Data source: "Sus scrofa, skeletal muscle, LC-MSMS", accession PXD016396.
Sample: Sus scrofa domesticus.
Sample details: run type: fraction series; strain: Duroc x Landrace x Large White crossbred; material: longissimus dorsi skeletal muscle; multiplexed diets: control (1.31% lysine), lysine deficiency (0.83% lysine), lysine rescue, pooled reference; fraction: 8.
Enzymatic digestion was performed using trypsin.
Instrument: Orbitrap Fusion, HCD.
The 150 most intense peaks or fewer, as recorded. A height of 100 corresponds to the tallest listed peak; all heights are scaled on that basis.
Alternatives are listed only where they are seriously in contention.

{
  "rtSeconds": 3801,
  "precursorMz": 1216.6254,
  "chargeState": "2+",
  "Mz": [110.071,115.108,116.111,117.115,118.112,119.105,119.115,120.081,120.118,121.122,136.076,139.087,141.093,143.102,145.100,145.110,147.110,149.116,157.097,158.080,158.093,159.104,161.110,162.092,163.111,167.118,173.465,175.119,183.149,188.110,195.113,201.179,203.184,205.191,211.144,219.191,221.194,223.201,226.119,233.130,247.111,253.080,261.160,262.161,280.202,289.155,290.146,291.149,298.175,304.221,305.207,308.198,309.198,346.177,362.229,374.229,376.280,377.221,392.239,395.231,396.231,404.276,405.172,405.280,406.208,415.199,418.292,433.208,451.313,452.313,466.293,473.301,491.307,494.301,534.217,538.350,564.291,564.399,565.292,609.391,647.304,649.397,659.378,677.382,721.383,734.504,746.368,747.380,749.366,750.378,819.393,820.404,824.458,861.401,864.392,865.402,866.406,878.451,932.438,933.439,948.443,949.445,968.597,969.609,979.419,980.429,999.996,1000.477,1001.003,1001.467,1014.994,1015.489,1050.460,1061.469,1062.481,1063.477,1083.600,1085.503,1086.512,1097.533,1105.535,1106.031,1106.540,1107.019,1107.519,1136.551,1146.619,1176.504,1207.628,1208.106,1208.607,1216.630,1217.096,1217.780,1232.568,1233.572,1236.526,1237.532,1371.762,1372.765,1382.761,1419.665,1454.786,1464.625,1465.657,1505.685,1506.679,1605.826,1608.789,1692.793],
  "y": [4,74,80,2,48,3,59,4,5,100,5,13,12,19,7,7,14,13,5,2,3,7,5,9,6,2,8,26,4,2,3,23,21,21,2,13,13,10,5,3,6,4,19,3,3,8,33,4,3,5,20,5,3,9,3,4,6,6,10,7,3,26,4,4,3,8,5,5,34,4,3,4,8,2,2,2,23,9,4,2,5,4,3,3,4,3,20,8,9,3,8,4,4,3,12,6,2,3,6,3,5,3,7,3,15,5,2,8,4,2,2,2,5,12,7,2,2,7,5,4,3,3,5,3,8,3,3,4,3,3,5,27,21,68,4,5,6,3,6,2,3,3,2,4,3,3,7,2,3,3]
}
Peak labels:
ion	m/z
y1	451.313
y2	564.399
y4	734.504
y6	968.597
y10	1382.761
b1	392.239
b3	564.291
b5	749.366
b6	864.392
b7	979.419
b8	1050.460
b10	1236.526
b12	1464.625
p-H2O++	1207.628
p-NH3++	1208.106
whole tag	305.207
reporter ion	115.108
reporter ion	116.111
reporter ion	117.115
reporter ion	118.112
reporter ion	119.105
reporter ion	119.115
reporter ion	120.118
reporter ion	121.122
y1 isotope	452.313
b3 isotope	565.292
b6 isotope	865.402
b6 2nd isotope	866.406
y6 isotope	969.609
b7 isotope	980.429
p-NH3++ isotope	1208.607
b10 isotope	1237.532
Peptide: [+304.2054]-SGDGQDDAGELDFSGLLK[+304.2054]
ID confidence: 98%
Modifications: an iTRAQ 8-plex tag on the N-terminus and an iTRAQ 8-plex tag on K18; Share of listed intensity explained: 40%; Measured neutral mass: 2431.236 Da
Probable second peptide in the scan: [+304.2054]-VSWFK[+304.2054]DEADVLEDDR/2 at m/z 1216.63, with y1 175.119, y3 405.172, b2 491.307, b3 677.382, b4 824.458, y9 1061.469, y11 1608.789